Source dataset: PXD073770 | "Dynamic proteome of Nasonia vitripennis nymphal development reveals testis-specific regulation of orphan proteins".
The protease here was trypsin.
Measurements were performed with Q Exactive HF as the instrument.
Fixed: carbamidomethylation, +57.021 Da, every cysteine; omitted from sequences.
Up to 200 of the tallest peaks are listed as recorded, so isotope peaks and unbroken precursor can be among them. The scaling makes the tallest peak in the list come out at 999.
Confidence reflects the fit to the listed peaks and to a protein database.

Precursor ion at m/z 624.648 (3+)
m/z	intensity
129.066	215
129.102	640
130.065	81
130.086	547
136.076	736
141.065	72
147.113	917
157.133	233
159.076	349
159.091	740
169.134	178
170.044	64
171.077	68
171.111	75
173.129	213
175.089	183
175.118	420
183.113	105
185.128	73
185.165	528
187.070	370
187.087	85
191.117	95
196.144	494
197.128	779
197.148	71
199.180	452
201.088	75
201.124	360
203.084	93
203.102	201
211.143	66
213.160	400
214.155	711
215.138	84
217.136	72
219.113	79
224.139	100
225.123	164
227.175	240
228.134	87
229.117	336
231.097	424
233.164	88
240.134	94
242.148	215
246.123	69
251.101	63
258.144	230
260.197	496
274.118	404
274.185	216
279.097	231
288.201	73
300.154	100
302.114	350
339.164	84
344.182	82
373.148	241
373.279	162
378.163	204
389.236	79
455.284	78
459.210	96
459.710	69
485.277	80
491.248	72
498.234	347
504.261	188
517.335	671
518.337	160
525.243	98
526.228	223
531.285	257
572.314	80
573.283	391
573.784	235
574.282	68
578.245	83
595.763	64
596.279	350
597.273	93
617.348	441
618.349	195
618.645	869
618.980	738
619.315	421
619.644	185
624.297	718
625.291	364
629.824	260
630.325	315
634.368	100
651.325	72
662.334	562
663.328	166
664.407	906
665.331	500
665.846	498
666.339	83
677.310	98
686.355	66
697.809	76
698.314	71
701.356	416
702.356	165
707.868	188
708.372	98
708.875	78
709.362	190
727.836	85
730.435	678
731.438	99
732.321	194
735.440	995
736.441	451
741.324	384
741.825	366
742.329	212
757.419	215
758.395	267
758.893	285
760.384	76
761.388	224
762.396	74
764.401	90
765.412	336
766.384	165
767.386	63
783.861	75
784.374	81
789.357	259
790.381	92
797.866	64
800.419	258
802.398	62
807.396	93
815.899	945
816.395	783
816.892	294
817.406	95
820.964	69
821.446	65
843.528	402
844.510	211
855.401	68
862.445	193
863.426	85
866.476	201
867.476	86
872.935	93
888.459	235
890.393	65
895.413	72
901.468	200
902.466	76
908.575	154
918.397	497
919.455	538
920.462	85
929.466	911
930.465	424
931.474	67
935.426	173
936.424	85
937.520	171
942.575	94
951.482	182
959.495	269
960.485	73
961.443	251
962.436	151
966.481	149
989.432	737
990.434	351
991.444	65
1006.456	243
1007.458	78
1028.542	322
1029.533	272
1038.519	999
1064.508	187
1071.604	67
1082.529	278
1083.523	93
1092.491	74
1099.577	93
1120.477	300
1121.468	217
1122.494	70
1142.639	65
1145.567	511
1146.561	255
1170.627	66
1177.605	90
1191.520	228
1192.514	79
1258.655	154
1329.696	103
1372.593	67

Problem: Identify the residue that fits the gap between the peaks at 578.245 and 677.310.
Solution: A residue mass of 99.068, that of valine (V), matches the observed gap of 99.065.

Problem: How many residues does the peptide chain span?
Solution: It has 16 residues.

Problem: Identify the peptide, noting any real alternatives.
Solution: DAIDYVIYGTVMQEVR (99%)

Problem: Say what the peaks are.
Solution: parent-H2O³⁺ 618.645; parent-H2O³⁺ 13C 618.980; imm. Y 136.076; y5 662.334; y8 919.455; parent-H2O³⁺ 13C2 619.315; y1 175.118; b2 187.070; a2 159.076; y9 1082.529; y4 531.285; y6 761.388; y2 274.185; y7 862.445; y9-H2O 1064.508; parent-H2O³⁺ 13C3 619.644; b3 300.154; b6 677.310; y10-H2O 1177.605; y8 13C 920.462; b5 578.245; y6 13C 762.396

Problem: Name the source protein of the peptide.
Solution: acetyl-CoA C-acyltransferase (100115579, A0A7M7GBC1), residues 89 to 104.

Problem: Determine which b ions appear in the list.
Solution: b2, b3, b5 and b6.

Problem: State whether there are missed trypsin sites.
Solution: None were missed.

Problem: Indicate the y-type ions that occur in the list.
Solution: y1, y2, y4, y5, y6, y7, y8 and y9.